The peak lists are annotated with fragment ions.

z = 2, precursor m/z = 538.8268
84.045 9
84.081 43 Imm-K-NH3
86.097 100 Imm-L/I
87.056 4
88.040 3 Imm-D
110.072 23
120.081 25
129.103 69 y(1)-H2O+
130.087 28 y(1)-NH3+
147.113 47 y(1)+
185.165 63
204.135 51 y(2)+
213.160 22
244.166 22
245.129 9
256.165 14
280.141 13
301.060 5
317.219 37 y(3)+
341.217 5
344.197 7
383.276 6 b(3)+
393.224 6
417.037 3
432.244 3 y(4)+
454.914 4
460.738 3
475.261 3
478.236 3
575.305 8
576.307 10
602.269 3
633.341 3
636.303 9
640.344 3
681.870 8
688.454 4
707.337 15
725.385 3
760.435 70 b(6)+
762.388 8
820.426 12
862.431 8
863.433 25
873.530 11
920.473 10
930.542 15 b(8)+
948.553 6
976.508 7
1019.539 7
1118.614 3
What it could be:
1. LLRVYDLGK	almost certain, 99%
Modifications: none
Molecular formula: C50H85N13O13
Monoisotopic mass: 1075.6390 Da
Error: +0.1 ppm
Share of listed intensity explained: 54%
Cleavages seen: 5 of 8
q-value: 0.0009
Source protein: Splicing factor 3B subunit 3 (Sf3b3, Q921M3)
Residues: 966-974
Observed mass: 1075.639 Da
Stretches of unproven order: L1-R3, V4-Y5

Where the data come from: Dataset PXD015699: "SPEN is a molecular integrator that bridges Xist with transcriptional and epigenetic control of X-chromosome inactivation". Taxonomy: Mus musculus. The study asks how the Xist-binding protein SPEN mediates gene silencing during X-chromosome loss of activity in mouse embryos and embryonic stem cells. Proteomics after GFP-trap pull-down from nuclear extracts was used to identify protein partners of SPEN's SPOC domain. Recorded for this sample: material: nuclear extract; extract: GFP-trap immunoprecipitate. Proteolysis was carried out with trypsin. How were the spectra acquired? On Q Exactive HF-X, using HCD.